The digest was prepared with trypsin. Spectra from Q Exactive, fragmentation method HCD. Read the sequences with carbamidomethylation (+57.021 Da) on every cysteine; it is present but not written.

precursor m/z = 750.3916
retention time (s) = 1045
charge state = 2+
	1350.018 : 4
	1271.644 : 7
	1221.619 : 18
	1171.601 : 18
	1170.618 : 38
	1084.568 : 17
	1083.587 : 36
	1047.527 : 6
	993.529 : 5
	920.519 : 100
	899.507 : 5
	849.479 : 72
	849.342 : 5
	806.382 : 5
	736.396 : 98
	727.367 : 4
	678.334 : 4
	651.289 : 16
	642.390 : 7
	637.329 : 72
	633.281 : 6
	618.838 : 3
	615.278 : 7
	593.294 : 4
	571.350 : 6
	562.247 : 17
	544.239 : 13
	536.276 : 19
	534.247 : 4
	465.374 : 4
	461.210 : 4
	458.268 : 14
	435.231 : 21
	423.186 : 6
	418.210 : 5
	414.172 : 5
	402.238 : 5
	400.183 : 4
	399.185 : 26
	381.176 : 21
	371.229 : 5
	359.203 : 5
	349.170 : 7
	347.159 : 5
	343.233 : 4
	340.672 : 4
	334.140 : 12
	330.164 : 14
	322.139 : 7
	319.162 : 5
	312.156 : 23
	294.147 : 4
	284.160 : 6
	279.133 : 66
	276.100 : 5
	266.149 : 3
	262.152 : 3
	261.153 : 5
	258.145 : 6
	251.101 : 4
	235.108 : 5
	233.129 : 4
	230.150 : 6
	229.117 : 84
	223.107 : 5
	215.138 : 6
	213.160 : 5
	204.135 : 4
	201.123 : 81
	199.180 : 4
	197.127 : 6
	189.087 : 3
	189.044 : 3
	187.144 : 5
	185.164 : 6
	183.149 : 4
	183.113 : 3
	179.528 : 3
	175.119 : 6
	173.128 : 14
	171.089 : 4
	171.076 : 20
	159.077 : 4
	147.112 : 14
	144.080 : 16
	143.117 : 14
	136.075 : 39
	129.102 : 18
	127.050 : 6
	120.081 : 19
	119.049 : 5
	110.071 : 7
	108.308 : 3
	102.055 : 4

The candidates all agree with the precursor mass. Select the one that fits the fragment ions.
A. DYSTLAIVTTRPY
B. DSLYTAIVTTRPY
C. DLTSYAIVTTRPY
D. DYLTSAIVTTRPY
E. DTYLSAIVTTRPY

DLTSYAIVTTRPY (C).

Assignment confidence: 99%
Assigned peaks: 136.075 is Y immonium, 171.076 is internal-TS-H2O, 185.164 is internal-IV-CO, 187.144 is internal-LT-CO, 189.087 is internal-TS, 197.127 is internal-LT-H2O, 201.123 is a2, 213.160 is internal-IV, 215.138 is internal-LT, 223.107 is internal-SY-CO, 229.117 is b2, 235.108 is internal-YA, 251.101 is internal-SY, 279.133 is y2, 312.156 is b3-H2O, 322.139 is internal-SYA, 330.164 is b3, 359.203 is internal-TTR, 399.185 is b4-H2O, 418.210 is y3-NH3, 423.186 is internal-TSYA, 435.231 is y3, 458.268 is internal-VTTR, 536.276 is y4, 562.247 is b5-H2O, 633.281 is b6-H2O, 637.329 is y5, 651.289 is b6, 736.396 is y6, 849.479 is y7, 920.519 is y8, 1047.527 is b10-H2O, 1083.587 is y9, 1170.618 is y10, 1271.644 is y11